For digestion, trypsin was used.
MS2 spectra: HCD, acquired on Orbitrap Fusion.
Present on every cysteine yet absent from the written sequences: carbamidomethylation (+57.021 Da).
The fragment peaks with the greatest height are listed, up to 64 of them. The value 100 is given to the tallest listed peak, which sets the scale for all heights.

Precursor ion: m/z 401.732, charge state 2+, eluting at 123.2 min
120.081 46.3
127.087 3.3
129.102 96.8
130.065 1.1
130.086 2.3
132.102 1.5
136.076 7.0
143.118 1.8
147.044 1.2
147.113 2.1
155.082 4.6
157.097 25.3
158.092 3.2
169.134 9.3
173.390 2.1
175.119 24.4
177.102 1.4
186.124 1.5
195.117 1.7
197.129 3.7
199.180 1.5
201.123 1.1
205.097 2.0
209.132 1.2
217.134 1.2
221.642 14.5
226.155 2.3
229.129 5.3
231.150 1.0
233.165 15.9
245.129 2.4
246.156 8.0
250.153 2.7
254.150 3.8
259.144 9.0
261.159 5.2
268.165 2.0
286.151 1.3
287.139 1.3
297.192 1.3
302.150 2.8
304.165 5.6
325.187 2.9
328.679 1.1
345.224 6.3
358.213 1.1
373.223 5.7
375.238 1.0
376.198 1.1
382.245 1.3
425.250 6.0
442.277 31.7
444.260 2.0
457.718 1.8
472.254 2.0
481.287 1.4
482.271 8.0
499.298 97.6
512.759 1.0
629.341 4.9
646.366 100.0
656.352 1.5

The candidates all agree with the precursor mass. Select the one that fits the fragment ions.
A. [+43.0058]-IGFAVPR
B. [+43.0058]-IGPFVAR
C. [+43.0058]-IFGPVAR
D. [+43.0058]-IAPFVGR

Answer: C

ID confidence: highly likely
Annotation: 120.08 [imm(F)], 127.09 [internal GP-CO], 129.10 [a1], 155.08 [internal GP], 157.10 [b1], 158.09 [y1-NH3], 169.13 [internal PV-CO], 175.12 [y1], 177.10 [internal FG-CO], 197.13 [internal PV], 205.10 [internal FG], 221.64 [y4++], 229.13 [y2-NH3], 246.16 [y2], 250.15 [y5++], 254.15 [internal GPV], 268.17 [internal PVA], 286.15 [b2-H2O], 302.15 [internal FGP], 304.17 [b2], 325.19 [internal GPVA], 345.22 [y3], 425.25 [y4-NH3], 442.28 [y4], 482.27 [y5-NH3], 499.30 [y5], 629.34 [y6-NH3], 646.37 [y6]